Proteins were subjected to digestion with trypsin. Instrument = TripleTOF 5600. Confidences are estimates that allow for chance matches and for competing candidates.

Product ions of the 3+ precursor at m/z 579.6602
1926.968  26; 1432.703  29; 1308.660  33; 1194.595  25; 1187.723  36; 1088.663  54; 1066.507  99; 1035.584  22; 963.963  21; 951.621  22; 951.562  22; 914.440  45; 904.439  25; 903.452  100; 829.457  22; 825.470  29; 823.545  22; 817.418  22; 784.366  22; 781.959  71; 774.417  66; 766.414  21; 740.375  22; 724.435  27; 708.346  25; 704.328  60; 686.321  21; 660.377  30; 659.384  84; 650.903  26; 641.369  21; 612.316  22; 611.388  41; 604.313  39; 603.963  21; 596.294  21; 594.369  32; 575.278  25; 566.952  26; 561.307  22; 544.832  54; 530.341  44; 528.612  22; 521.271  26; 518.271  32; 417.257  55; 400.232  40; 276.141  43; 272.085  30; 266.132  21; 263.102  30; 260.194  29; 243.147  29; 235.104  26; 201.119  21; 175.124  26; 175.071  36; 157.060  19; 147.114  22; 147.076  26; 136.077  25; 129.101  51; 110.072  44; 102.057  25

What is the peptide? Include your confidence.
#1 SSDFLVHQLVTHLLK (confidence 99%)

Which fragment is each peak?
110.072 (Imm-H) | 129.101 (y1-H2O+) | 147.076 (a2+) | 147.114 (y1+) | 157.060 (b2-H2O+) | 175.071 (b2+) | 260.194 (y2+) | 272.085 (b3-H2O+) | 544.832 (y9++) | 594.369 (y10++) | 611.388 (y5+) | 650.903 (y11++) | 724.435 (y12++) | 781.959 (y13++) | 823.545 (y7+) | 825.470 (y14++) | 914.440 (b8+) | 1088.663 (y9+) | 1187.723 (y10+)

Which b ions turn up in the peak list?
b2 and b8.

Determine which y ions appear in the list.
y1, y2, y5, y7, y9, y10, y11, y12, y13 and y14.